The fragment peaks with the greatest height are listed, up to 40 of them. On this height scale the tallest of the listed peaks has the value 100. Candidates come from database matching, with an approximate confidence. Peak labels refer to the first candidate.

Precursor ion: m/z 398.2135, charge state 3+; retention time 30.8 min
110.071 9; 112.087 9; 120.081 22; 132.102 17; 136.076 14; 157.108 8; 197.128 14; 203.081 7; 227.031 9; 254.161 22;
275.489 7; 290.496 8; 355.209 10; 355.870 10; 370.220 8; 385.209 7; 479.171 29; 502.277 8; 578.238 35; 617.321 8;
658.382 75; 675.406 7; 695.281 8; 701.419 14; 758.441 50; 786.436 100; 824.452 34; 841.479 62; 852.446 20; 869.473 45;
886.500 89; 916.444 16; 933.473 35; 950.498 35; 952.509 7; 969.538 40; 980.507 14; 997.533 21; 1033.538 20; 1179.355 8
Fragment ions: Imm-R-NH3 (112.087), Imm-F (120.081), y1 (132.102), b2 (254.161), b3 (355.209), b6-NH3^2 (385.209), b4 (502.277), b5 (658.382), a6 (758.441), b6 (786.436), b7-CH4SO (869.473), b7-NH3 (916.444), b7 (933.473), b8-CH4SO (997.533)
Candidate peptides:
* RPTFRQM(+15.99)QL - 99%
Theoretical neutral mass: 1191.6183 Da; Precursor mass error: +0.3 ppm; Explained intensity: 45%; Bonds covered: 7 of 8; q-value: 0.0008; Observed mass: 1191.619 Da; Residues whose order the peaks leave open: R1-P2

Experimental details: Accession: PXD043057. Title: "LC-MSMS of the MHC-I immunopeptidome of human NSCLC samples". Species sampled: Homo sapiens. The sample: material: lung tumor tissue; clinical group: non-small cell lung carcinoma; extract: MHC class I immunoprecipitation (W6/32), eluted peptides. Which protease was used? None; the peptides were measured undigested. Spectra from orbitrap.